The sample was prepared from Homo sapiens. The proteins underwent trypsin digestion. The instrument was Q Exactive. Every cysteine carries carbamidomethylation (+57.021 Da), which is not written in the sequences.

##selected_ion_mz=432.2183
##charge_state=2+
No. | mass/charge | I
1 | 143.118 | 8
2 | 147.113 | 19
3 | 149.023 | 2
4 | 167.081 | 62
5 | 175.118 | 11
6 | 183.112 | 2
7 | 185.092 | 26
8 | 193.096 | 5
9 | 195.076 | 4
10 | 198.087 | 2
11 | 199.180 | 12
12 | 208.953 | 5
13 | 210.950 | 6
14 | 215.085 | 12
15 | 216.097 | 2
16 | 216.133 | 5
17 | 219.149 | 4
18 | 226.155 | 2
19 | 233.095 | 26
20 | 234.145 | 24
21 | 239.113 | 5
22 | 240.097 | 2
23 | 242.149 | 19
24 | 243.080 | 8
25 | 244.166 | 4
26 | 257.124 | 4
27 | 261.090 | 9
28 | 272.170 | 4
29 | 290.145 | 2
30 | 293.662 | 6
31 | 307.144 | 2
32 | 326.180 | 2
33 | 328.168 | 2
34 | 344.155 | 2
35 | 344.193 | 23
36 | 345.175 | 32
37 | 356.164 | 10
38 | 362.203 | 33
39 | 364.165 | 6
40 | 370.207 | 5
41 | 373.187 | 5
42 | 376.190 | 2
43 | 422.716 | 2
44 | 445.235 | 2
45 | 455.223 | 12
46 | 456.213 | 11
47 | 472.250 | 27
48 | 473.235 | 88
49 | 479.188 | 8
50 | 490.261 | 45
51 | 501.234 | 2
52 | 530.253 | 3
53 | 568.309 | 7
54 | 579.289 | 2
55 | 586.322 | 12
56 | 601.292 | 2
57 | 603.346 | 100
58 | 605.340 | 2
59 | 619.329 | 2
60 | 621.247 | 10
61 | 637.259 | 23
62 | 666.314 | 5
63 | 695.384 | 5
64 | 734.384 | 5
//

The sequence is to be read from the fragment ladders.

Precursor m/z 432.2183 at 2+ works out to 862.422 Da neutral mass.

Reading the y ions from the C-terminus, with water plus a proton (19.018) as the start:
y1 147.113: +128.095 = K
y2 234.145: +87.032 = S
y3 362.203: +128.058 = Q
y4 490.261: +128.058 = Q
y5 603.346: +113.085 = L/I
y6 734.384: +131.038 = M
Last y -> MH+ (whole peptide): 129.05 = E

It matches EMLQQSK, which is 862.422 Da by calculation. The mass differences alone cannot distinguish L from I.

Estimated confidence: 0.99
What each peak is: 147.113 (y1) | 198.087 (int(QS-H2O)) | 216.097 (int(QS)) | 216.133 (y2-H2O) | 233.095 (a2) | 234.145 (y2) | 242.149 (int(LQ)) | 243.080 (b2-H2O) | 257.124 (int(QQ)) | 261.090 (b2) | 293.662 (y5-NH3^2) | 344.155 (int(QQS)) | 344.193 (y3-H2O) | 345.175 (y3-NH3) | 356.164 (b3-H2O) | 362.203 (y3) | 370.207 (int(LQQ)) | 373.187 (int(MLQ)) | 472.250 (y4-H2O) | 473.235 (y4-NH3) | 490.261 (y4) | 586.322 (y5-NH3) | 603.346 (y5) | 734.384 (y6)